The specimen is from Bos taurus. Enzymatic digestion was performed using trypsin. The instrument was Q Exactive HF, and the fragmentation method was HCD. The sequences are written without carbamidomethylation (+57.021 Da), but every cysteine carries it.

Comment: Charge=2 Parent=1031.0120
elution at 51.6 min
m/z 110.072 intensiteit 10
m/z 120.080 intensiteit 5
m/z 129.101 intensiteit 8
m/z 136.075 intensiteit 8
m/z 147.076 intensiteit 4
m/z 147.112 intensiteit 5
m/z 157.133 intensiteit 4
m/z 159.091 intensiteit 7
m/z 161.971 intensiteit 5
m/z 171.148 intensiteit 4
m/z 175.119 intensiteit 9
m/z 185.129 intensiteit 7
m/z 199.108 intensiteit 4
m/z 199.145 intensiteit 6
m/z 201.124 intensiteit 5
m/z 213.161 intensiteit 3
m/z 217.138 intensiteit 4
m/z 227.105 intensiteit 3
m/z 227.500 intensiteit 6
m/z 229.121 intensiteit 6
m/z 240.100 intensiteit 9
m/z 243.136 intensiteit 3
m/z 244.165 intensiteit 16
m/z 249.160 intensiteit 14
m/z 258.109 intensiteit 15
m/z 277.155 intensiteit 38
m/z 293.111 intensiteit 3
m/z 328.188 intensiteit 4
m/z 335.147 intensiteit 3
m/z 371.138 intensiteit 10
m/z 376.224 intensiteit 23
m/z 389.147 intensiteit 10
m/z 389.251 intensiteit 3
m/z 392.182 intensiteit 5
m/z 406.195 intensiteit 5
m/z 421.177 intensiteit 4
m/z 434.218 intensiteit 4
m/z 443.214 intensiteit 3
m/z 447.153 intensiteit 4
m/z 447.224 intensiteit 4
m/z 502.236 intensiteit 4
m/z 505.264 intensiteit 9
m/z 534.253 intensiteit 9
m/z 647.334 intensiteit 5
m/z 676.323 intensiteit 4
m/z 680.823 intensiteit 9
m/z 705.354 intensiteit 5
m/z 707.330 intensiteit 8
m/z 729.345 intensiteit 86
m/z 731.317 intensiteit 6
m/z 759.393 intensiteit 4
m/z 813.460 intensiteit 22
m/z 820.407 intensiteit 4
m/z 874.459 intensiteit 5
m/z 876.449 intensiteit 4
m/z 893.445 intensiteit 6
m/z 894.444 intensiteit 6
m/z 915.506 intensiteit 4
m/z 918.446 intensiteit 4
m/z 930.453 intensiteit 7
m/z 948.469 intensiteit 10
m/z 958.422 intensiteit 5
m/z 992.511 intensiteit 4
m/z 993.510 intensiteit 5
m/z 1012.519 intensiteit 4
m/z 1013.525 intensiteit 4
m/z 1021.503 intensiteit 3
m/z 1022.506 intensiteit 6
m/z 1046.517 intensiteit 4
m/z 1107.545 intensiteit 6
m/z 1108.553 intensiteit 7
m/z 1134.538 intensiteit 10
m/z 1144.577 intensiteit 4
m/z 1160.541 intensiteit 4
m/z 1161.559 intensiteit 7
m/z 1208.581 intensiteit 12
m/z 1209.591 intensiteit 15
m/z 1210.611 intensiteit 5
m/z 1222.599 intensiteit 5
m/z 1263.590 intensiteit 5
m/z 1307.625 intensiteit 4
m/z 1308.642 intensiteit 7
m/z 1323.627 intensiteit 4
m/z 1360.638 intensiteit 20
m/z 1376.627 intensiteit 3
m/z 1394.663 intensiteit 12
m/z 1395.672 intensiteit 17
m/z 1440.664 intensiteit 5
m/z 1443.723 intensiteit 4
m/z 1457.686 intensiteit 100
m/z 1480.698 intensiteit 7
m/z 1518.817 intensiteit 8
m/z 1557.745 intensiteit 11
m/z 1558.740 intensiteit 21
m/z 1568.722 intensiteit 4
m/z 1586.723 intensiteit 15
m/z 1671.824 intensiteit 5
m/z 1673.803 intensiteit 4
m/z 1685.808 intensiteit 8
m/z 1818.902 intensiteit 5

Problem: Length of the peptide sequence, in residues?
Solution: Number of residues: 18.

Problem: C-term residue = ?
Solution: Arginine (R)

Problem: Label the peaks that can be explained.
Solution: 175.12 y1 +R | 335.15 y2 +C | 434.22 y3 +V | 707.33 y5 +CL | 820.41 y6 +L | 948.47 y8 +GA | 1134.54 y10 +GE | 1263.59 y11 +E | 1360.64 y12 +P | 680.82 y12^2 | 1457.69 y13 +P | 729.35 y13^2 | 1586.72 y14 +E | 1685.81 y15 +V | 277.16 b2 +YL | 376.22 b3 +V | 1440.66 y13-NH3 | 1568.72 y14-H2O | 249.16 a2 | 1022.51 precursor-NH3^2 | 157.13 internal-AL-CO | 171.15 internal-VV-CO | 185.13 internal-AL | 199.15 internal-VV | 213.16 internal-LV | 240.10 internal-EGA-H2O | 258.11 internal-EGA | 328.19 internal-VVE | 136.08 immonium Y

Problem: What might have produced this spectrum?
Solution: YLVVEPPEGEGALCLVCR (very strong, 99%)